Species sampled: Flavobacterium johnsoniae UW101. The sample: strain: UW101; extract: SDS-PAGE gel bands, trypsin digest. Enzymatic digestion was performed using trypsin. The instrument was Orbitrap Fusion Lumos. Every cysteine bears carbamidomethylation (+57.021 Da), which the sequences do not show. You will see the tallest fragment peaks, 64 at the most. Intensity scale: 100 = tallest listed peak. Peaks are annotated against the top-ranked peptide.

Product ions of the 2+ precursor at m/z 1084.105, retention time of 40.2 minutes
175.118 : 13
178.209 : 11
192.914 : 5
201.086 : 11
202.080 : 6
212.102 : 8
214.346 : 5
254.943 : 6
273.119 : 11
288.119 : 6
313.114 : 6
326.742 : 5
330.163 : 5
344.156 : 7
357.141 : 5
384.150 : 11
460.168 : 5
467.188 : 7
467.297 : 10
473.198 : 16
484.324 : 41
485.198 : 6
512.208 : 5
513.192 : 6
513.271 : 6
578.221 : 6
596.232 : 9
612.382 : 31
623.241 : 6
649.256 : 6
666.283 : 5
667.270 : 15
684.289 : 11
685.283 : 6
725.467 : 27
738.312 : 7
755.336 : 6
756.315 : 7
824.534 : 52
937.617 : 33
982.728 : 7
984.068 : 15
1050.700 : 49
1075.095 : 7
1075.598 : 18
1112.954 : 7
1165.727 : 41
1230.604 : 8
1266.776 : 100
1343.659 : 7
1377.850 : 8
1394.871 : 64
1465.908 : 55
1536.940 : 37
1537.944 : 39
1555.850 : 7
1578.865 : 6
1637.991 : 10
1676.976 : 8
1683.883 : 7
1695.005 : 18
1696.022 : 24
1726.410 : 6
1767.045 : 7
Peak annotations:
mz,ion
1266.776,y11
1394.871,y12
1465.908,y13
824.534,y7
1050.700,y9
484.324,y4
1165.727,y10
1537.944,y14 iso1
1536.940,y14
937.617,y8
612.382,y5
725.467,y6
1696.022,y16 iso1
1695.005,y16
1075.598,precursor-NH3^2
473.198,b5
984.068,y19^2
175.118,y1
201.086,b2
684.289,b8-H2O
273.119,int SNA
384.150,b4-H2O
467.297,y4-NH3
1637.991,y15
1230.604,b13
1377.850,y12-NH3
1075.095,precursor-H2O^2
1683.883,b17
344.156,int NAGT
756.315,b9-NH3
288.119,b3
755.336,b9-H2O
685.283,b8-NH3
513.192,b6-NH3
202.080,int SN
330.163,int TDL
512.208,b6-H2O
Top hit: AESNAGTAAKTDLIVIQPLVR
Chance of being right: 99%
Protein's organism: Flavobacterium johnsoniae